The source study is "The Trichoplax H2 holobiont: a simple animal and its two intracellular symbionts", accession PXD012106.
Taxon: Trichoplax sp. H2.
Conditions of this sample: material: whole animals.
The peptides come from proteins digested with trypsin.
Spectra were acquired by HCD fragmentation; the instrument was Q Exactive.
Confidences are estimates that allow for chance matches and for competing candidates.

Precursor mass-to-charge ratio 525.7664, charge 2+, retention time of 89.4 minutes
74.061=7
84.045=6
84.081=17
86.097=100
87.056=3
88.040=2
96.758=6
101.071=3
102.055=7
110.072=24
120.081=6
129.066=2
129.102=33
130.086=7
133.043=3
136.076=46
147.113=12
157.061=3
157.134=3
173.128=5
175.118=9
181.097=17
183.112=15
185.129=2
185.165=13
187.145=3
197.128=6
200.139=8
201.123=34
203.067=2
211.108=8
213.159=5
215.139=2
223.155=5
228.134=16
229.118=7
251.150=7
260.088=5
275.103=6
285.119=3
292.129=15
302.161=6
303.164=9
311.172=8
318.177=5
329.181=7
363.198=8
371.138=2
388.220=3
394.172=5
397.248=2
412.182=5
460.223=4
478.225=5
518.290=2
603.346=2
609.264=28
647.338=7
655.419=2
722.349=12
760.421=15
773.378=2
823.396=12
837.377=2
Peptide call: LNTIMDSTR
Confidence: 65%
Not ruled out: INTIMDSTR, 30%
Fragment ions under the best match: {"imm(T)": 74.061, "imm(L/I)": 86.097, "imm(N)": 87.056, "imm(D)": 88.040, "y1": 175.118, "a2": 200.139, "b2-NH3": 211.108, "b2": 228.134, "b3-H2O": 311.172, "b3": 329.181, "y3": 363.198, "int NTIM": 460.223, "y4": 478.225, "y5": 609.264, "y6": 722.349, "y7": 823.396}
Another precursor seems to contribute: YQIESIGNK (2+), giving y1 147.113, b2 292.129, y3 318.177, y5 518.290, y6 647.338, y7 760.421